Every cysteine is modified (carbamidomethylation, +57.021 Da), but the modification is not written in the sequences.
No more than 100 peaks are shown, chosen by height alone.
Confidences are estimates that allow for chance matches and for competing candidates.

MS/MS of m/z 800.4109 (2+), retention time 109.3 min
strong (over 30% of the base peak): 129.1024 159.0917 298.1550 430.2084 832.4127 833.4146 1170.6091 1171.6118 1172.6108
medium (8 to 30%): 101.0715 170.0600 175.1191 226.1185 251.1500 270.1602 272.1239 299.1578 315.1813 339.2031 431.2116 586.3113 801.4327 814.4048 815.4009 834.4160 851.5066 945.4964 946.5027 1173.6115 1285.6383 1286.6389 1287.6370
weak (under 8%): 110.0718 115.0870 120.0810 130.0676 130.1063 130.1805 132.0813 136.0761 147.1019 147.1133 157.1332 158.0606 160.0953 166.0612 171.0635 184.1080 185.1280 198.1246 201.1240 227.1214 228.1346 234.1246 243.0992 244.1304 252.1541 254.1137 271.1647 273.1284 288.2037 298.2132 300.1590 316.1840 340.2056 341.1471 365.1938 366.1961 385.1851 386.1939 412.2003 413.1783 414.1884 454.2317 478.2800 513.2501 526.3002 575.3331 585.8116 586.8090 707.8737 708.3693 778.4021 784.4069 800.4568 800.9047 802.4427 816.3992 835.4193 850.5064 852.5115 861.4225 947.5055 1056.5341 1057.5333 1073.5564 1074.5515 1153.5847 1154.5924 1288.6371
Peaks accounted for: 175.1191 = y1+, 288.2037 = y2+, 575.3331 = y4+, 832.4127 = y6+, 945.4964 = y7+, 1073.5564 = y8+, 1170.6091 = y9+, 585.8116 = y9++, 1285.6383 = y10+, 315.1813 = b2+, 430.2084 = b3+, 513.2501 = b8++, 814.4048 = y6-H2O+, 1056.5341 = y8-NH3+, 1153.5847 = y9-NH3+, 298.1550 = b2-NH3+, 412.2003 = b3-H2O+, 413.1783 = b3-NH3+, 339.2031 = internal PQL, 341.1471 = internal DPQ, 454.2317 = internal DPQL, 101.0715 = imm Q, 159.0917 = imm W, 160.0953 = imm W isotope, 299.1578 = b2-NH3+ isotope, 300.1590 = b2-NH3+ 2nd isotope, 316.1840 = b2+ isotope, 340.2056 = internal PQL isotope, 431.2116 = b3+ isotope, 815.4009 = y6-H2O+ isotope, 816.3992 = y6-H2O+ 2nd isotope, 833.4146 = y6+ isotope, 834.4160 = y6+ 2nd isotope, 835.4193 = y6+ 3rd isotope, 946.5027 = y7+ isotope, 947.5055 = y7+ 2nd isotope, 1057.5333 = y8-NH3+ isotope, 1154.5924 = y9-NH3+ isotope
Best hit: WKDPQLPCTWLR
Assignment confidence: secure
Not ruled out: n/a
Molecular formula: C74H110N20O18S | Theoretical neutral mass: 1598.8028 Da | Order taken from the database: W1-K2, P7-C8, T9-W10

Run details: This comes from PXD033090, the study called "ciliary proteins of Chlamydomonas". organism=Chlamydomonas reinhardtii. Sample conditions: strain: 21gr (CC-1690, mt+); genotype: wild type; material: cilia. The digestion used trypsin. Note that the data were acquired on Q Exactive HF with HCD fragmentation.